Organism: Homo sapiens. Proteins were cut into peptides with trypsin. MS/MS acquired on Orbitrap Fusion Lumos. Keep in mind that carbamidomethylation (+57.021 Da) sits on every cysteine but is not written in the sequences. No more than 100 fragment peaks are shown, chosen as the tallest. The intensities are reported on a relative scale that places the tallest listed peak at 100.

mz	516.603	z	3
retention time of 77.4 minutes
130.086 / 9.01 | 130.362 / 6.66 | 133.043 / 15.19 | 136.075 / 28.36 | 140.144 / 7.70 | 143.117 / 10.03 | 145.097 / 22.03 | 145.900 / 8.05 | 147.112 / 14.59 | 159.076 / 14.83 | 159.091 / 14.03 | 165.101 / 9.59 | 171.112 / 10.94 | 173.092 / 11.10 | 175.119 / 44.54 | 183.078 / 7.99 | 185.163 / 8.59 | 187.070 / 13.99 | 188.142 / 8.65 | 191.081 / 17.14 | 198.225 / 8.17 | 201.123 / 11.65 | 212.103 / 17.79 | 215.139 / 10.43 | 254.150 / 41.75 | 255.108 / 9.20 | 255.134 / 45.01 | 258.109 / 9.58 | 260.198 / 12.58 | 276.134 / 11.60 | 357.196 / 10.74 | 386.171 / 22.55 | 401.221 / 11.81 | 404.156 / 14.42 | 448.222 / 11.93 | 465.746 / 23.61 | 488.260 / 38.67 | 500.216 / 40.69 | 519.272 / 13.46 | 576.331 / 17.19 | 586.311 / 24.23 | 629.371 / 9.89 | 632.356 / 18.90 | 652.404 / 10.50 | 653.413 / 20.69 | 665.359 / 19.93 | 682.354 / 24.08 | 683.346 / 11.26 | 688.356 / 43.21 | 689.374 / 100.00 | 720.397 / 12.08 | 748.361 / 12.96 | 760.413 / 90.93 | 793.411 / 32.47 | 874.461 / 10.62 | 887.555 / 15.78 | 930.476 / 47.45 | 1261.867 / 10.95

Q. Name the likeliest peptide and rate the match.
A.
1. ATGFAAVHQLFTER (99%)

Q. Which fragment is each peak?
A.
| m/z | ion |
|---|---|
| 175.119 | y1 |
| 665.359 | y5 |
| 793.411 | y6 |
| 930.476 | y7 |
| 465.746 | y7²⁺ |
| 586.311 | y10²⁺ |
| 688.356 | y12²⁺ |
| 173.092 | b2 |
| 448.222 | b5 |
| 212.103 | b3-H2O |
| 145.097 | a2 |
| 276.134 | int GFA |

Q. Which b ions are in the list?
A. b2 and b5.